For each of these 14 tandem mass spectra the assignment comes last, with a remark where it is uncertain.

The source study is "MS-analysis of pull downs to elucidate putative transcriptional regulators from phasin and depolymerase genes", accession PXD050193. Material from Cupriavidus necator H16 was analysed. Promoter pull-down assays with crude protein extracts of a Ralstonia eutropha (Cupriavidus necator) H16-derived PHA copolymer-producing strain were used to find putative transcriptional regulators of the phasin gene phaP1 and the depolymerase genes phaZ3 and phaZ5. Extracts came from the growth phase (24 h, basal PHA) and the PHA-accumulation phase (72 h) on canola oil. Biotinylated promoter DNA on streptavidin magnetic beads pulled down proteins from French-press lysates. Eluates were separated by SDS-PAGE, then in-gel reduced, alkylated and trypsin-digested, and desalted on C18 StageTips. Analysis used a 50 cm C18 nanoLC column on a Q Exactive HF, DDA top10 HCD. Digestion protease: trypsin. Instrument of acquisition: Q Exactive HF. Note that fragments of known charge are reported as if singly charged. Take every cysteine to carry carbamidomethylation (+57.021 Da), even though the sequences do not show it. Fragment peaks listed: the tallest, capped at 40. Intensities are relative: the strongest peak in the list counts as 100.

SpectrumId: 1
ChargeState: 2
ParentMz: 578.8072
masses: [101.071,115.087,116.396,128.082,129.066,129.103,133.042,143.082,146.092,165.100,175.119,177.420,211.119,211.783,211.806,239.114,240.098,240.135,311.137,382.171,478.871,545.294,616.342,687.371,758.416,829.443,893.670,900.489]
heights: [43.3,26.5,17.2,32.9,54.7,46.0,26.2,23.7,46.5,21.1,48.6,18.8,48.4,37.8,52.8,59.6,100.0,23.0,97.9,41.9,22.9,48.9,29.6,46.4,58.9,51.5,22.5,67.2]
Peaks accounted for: 240.098: b2-17 | 311.137: b3-17 | 900.489: y10 | 239.114: b2-18 | 758.416: y8 | 829.443: y9 | 545.294: y5 | 175.119: y1 | 687.371: y7 | 101.071: a1 | 382.171: b4-17 | 616.342: y6 | 115.087: internal AA-28 | 143.082: internal AA
Call: QQAAAAAVEAAR
Chance of being right: 0.99

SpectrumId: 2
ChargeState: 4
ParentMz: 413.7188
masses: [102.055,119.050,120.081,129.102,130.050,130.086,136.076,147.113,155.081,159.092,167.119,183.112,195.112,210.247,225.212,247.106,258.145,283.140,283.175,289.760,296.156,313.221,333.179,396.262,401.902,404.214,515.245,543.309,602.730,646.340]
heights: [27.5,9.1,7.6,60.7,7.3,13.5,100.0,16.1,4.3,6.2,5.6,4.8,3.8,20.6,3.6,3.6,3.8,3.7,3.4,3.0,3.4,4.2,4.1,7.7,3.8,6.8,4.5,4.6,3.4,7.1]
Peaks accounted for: 136.076: immonium Y | 129.102: y1-18 | 102.055: immonium E | 147.113: y1 | 130.086: y1-17 | 396.262: b4-18 | 646.340: y6 | 404.214: y4 | 183.112: b2-17 | 543.309: b5 | 515.245: y5-18 | 313.221: b3 | 333.179: y3 | 258.145: y2-18
Call: KALTEYGDKLEAGEK
Chance of being right: 0.90

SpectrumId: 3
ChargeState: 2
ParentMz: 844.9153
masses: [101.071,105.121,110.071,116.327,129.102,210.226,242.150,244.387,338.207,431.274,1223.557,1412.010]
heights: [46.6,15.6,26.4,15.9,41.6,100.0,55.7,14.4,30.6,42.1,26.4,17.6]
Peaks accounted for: 101.071: immonium Q | 431.274: y3 | 129.102: y1-18 | 338.207: b3 | 1223.557: y10
Call: (-17.03)-QLLQYDDVANDQRK
Chance of being right: 0.60

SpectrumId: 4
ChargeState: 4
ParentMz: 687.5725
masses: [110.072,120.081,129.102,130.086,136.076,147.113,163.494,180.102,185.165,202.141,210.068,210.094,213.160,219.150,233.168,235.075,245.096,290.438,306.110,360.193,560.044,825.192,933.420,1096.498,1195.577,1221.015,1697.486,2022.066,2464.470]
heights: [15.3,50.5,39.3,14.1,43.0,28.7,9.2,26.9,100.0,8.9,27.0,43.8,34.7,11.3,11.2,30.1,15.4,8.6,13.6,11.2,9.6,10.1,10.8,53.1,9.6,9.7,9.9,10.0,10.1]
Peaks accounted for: 185.165: a2 | 1096.498: y9 | 120.081: immonium F | 136.076: immonium Y | 129.102: y1-18 | 213.160: b2 | 235.075: internal M(+15.99)S | 147.113: y1 | 245.096: internal PM(+15.99) | 110.072: immonium H | 130.086: y1-17 | 306.110: internal M(+15.99)SA | 360.193: b3 | 1195.577: y10
Call: VIM(+15.99)SAPSKDDTPM(+15.99)FVYGVNHESYK
Chance of being right: 0.60

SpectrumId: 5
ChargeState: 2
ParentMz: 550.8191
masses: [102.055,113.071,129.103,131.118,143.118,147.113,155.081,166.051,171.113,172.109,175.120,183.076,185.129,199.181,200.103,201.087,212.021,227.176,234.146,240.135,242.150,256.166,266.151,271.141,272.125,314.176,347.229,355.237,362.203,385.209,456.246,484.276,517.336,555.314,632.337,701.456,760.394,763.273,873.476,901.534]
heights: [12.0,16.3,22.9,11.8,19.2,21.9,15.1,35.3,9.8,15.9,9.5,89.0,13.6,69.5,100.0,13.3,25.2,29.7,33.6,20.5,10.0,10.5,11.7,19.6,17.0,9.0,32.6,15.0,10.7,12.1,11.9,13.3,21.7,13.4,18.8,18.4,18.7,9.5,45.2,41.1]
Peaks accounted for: 200.103: b2 | 183.076: b2-17 | 901.534: y9 | 234.146: y2 | 347.229: y3 | 129.103: y1-18 | 147.113: y1 | 517.336: y5 | 271.141: b3 | 143.118: internal AV-28 | 701.456: y7 | 272.125: internal AEA | 172.109: a2 | 355.237: internal ALAV | 185.129: internal AL | 201.087: internal AE | 385.209: internal AEAL | 102.055: immonium E | 256.166: internal ALA | 171.113: internal AV
Call: AQAEALAVISK
Chance of being right: 0.99

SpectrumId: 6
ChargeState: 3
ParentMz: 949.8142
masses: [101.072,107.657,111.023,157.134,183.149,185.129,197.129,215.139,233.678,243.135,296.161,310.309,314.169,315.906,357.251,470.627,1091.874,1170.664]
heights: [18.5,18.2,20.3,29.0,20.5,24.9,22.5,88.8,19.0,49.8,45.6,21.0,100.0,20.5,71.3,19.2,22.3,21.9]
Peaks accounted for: 314.169: b3 | 215.139: a2 | 357.251: y3 | 243.135: b2 | 296.161: b3-18 | 157.134: internal IA-28 | 185.129: internal IA | 101.072: immonium Q
Call: EIAIAETEM(+15.99)PGLM(+15.99)AIRDEFAAAQPLK
Chance of being right: 0.60

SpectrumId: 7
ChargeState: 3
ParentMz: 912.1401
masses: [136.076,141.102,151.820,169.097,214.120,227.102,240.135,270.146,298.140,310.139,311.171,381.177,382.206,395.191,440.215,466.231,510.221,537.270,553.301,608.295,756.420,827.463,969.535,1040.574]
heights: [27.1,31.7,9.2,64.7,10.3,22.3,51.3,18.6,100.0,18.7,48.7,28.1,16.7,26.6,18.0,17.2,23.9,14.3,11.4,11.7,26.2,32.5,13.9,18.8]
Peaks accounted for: 298.140: internal PAE | 240.135: internal PAA | 311.171: internal PVN | 827.463: y8 | 381.177: b4 | 395.191: internal PAEP | 756.420: y7 | 510.221: b5 | 1040.574: y11 | 310.139: b3 | 270.146: internal TPA | 440.215: internal PVNE | 466.231: internal PAEPA | 382.206: internal APVN | 537.270: internal PAEPAA | 969.535: y10 | 553.301: internal PVNEL | 214.120: internal AAA
Call: (-17.03)-QTPAEPAAAAPAPEPAAAVAAAAPVNELGK
Chance of being right: 0.60

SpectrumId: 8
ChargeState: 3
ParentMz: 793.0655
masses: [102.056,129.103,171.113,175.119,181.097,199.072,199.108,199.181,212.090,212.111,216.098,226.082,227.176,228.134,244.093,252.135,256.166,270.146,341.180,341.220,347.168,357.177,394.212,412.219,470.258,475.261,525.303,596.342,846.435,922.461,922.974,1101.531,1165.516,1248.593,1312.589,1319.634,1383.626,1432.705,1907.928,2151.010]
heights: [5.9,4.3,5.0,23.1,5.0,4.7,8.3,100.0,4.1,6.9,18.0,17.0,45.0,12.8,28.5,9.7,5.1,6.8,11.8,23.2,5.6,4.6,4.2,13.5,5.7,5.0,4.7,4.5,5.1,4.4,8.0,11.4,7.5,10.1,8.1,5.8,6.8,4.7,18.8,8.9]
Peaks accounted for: 199.181: a2 | 227.176: b2 | 244.093: internal NE | 341.220: b3 | 175.119: y1 | 1907.928: y18 | 216.098: internal NE-28 | 226.082: internal NE-18 | 412.219: internal PTAAA | 228.134: internal IN | 341.180: internal PTAA | 1101.531: y10-64 | 1248.593: y11-64 | 252.135: internal PTA-18 | 2151.010: y20 | 199.108: internal PT | 1312.589: y11 | 1165.516: y10 | 270.146: internal PTA | 1383.626: y12 | 102.056: immonium E | 1319.634: y12-64 | 470.258: b4 | 347.168: y3 | 846.435: y7 | 256.166: internal AAL | 475.261: y4 | 171.113: internal PT-28 | 181.097: internal PT-18 | 525.303: internal PTAAAL | 1432.705: y13-64 | 357.177: internal INE
Call: IINEPTAAALAFGM(+15.99)DKNEKGDR
Chance of being right: 0.90

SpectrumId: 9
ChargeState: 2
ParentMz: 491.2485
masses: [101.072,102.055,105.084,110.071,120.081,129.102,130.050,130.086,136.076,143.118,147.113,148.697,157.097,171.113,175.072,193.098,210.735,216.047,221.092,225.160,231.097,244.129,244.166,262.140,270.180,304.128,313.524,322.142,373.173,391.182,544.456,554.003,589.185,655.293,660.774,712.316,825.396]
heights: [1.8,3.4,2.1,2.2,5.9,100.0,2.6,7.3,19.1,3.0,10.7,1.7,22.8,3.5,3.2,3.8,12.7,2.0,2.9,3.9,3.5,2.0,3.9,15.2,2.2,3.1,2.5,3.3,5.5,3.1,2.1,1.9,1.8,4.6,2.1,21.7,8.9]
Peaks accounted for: 129.102: a2 | 157.097: b2 | 712.316: y6 | 136.076: immonium Y | 262.140: y2 | 147.113: y1 | 825.396: y7 | 130.086: y1-17 | 373.173: y3-18 | 655.293: y5 | 193.098: internal GY-28 | 231.097: internal TE | 171.113: internal LG | 102.055: immonium E | 322.142: internal GYT | 304.128: internal GYT-18 | 391.182: y3 | 143.118: internal LG-28 | 221.092: internal GY | 270.180: b3 | 244.129: y2-18
Call: GVLGYTEDK
Chance of being right: 0.99

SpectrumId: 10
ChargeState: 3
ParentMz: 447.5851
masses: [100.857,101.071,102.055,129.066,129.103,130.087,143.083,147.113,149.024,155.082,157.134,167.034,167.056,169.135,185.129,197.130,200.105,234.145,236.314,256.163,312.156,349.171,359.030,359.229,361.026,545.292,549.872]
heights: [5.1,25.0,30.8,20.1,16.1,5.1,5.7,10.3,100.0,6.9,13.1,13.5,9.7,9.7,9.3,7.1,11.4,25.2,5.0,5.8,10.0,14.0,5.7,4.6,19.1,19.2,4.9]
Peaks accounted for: 102.055: immonium E | 234.145: y2 | 101.071: a2 | 129.066: b2 | 545.292: y5 | 129.103: y1-18 | 349.171: y3 | 200.105: b3 | 147.113: y1 | 312.156: internal PVD | 130.087: y1-17
Call: GAALVAALEPVDSK
Chance of being right: 0.90

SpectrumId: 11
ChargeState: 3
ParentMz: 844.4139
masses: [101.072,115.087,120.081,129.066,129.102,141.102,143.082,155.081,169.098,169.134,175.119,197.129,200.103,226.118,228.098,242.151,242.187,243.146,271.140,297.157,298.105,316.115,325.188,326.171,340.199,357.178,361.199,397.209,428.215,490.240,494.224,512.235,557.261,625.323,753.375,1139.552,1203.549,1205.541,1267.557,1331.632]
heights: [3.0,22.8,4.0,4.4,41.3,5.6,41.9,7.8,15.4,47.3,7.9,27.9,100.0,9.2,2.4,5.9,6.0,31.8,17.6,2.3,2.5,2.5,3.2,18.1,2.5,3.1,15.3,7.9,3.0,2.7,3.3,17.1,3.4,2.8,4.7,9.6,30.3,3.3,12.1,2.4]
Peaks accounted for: 200.103: b3 | 143.082: b2 | 243.146: a4 | 1203.549: y10-64 | 115.087: a2 | 326.171: internal PVE | 271.140: b4 | 512.235: internal PVEAD | 361.199: y2 | 1267.557: y10 | 226.118: internal GAP | 175.119: y1 | 397.209: internal APVE | 242.151: internal IGA | 325.188: internal GAPV | 357.178: internal ADIG | 625.323: internal PVEADI | 490.240: y3 | 316.115: internal EAD | 298.105: internal EAD-18 | 297.157: internal AGAP
Call: AAGAPVEADIGALKPGEM(+15.99)M(+15.99)TVEWR
Chance of being right: 0.90

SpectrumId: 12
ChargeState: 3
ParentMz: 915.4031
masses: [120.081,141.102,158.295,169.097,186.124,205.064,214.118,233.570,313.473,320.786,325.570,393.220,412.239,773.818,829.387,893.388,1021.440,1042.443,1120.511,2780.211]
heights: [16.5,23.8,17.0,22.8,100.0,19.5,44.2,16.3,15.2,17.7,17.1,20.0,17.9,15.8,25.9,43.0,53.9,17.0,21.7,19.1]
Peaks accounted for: 186.124: a2 | 1021.440: y10 | 214.118: b2 | 893.388: y8 | 829.387: y8-64 | 141.102: internal AP-28 | 169.097: internal AP | 1120.511: y11 | 393.220: y3 | 205.064: internal GM(+15.99) | 120.081: immonium F
Call: NVGSFDKNDDAVGTGM(+15.99)VGAPACGDVM(+15.99)K
Chance of being right: 0.60

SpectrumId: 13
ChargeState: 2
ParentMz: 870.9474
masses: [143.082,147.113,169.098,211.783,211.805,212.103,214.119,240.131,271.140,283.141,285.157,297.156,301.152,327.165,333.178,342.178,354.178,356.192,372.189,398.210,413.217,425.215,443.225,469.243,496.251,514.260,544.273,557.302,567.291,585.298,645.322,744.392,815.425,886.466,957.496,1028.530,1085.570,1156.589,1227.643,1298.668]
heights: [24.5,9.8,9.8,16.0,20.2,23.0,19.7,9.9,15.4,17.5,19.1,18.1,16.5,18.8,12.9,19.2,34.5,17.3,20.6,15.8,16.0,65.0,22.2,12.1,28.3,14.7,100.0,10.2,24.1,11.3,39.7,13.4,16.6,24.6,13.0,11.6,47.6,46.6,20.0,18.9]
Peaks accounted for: 544.273: y5 | 425.215: b6-18 | 1085.570: y12 | 1156.589: y13 | 645.322: y6 | 354.178: b5-18 | 496.251: b7-18 | 886.466: y9 | 143.082: b2 | 567.291: b8-18 | 212.103: internal PN | 443.225: b6 | 372.189: b5 | 1227.643: y14 | 214.119: b3 | 285.157: internal AAAA | 1298.668: y15 | 815.425: y8 | 301.152: internal AAGT | 271.140: b4 | 514.260: b7 | 744.392: y7 | 957.496: y10 | 333.178: y3 | 1028.530: y11 | 585.298: b8 | 557.302: a8 | 147.113: y1
Call: AAAGTAAAAGAAAAVTPNGEK
Chance of being right: 0.99

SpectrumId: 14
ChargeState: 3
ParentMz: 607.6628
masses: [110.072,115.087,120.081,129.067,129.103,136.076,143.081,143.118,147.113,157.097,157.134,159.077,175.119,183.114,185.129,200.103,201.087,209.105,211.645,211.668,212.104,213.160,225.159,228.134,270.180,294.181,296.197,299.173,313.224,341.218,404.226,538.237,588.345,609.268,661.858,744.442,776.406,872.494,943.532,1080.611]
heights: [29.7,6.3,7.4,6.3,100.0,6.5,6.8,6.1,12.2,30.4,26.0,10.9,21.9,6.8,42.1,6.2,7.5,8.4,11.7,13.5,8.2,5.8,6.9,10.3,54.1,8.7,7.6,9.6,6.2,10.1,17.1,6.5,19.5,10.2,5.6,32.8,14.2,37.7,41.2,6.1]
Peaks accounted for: 129.103: a2 | 270.180: b3 | 185.129: internal IA | 943.532: y10 | 872.494: y9 | 744.442: y8 | 157.097: b2 | 110.072: immonium H | 157.134: internal IA-28 | 175.119: y1 | 588.345: y6 | 404.226: y4 | 776.406: y17(2+) | 159.077: internal AS | 228.134: internal GVA | 341.218: b4 | 209.105: internal HA | 143.081: internal AA | 115.087: internal AA-28 | 129.067: internal AG | 200.103: internal AQ | 313.224: a4 | 213.160: internal VI | 661.858: y14(2+)
Call: GVIAASAGNHAQGVALSAAR
Chance of being right: 0.99